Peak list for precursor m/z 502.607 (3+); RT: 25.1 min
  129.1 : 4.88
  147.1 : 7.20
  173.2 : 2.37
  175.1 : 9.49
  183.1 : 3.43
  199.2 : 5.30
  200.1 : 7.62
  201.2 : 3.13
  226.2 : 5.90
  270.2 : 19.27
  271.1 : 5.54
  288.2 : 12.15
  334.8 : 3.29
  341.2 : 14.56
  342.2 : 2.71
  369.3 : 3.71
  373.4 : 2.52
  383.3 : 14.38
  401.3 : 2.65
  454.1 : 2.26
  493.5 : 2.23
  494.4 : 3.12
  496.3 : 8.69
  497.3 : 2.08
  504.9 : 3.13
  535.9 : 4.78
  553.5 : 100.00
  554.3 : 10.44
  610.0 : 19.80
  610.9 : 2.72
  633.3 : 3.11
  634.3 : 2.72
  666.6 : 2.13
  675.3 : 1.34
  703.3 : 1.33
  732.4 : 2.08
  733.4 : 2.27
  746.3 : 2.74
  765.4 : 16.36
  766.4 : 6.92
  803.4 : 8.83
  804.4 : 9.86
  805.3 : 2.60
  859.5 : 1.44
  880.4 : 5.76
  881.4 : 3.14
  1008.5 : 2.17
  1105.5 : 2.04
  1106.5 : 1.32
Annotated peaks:
334.8	y(5)++
765.4	y(6)
383.3	y(6)++
880.4	y(7)
1008.5	y(8)
504.9	y(8)++
1105.5	y(9)
553.5	y(9)++
610.0	y(10)++
288.2	b(3)
401.3	b(4)
270.2	b(3)-H2O
147.1	a(2)
175.1	y(1) or b(2)
766.4	y(6) M+1
881.4	y(7) M+1
1106.5	y(9) M+1
Possible peptides: {"SSIIPQDPHEVKR": 0.99}
PTMs: none
Theoretical neutral mass: 1504.7998 Da
Matched intensity: 62%
Bonds covered: 6 of 12
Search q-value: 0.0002
Protein match: DmX-like protein 2 (Dmxl2, Q8BPN8)
Residues: 205-217
Observed mass: 1504.799 Da
Residues the ladder does not order: S1-I3, H9-R13

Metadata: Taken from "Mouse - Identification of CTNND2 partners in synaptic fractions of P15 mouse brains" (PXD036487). Taxon: Mus musculus. Experimental condition: strain: Swiss; material: brain synaptic membrane fraction; time: postnatal day 15. Peptides were generated by digestion with trypsin. The fragmentation method was HCD, and the measurements were made on Orbitrap Fusion. Fragment m/z values are accurate only to about 0.5.